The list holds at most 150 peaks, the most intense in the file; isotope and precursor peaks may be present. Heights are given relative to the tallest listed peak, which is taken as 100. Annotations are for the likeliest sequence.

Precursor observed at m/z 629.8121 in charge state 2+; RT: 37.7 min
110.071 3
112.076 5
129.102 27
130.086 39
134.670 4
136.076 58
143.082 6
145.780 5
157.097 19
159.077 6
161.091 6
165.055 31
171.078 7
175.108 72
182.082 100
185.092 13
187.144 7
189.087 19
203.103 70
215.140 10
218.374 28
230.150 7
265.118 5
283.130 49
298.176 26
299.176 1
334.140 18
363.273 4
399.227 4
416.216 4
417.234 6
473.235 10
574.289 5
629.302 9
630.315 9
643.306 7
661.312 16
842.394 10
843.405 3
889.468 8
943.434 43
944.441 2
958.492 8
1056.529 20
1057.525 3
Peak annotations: 182.082 -> y1, 283.130 -> y2, 842.394 -> y8, 943.434 -> y9, 1056.529 -> y10, 203.103 -> b2, 417.234 -> b4, 889.468 -> b9, 265.118 -> y2-H2O, 185.092 -> b2-H2O, 298.176 -> b3-H2O, 399.227 -> b4-H2O, 958.492 -> b10-H2O, 175.108 -> a2, 159.077 -> internal-GT, 161.091 -> internal-TS-CO, 171.078 -> internal-TS-H2O, 187.144 -> internal-TI-CO, 189.087 -> internal-TS, 215.140 -> internal-TI, 230.150 -> internal-TK, 416.216 -> internal-TKAD, 136.076 -> immonium Y, 299.176 -> b3-H2O isotope, 843.405 -> y8 isotope, 944.441 -> y9 isotope, 1057.525 -> y10 isotope
Putative peptide: TTITKADGTSTY [99%]
Monoisotopic mass: 1257.6089 Da; Mass error: +0.6 ppm; Intensity explained: 70%; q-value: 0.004; Protein's organism: Homo sapiens

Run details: This sample is of Homo sapiens origin. Recorded for this sample: extract: MHC class I immunoprecipitated peptides. Digestion enzyme: none used. Mass spectrometer: orbitrap.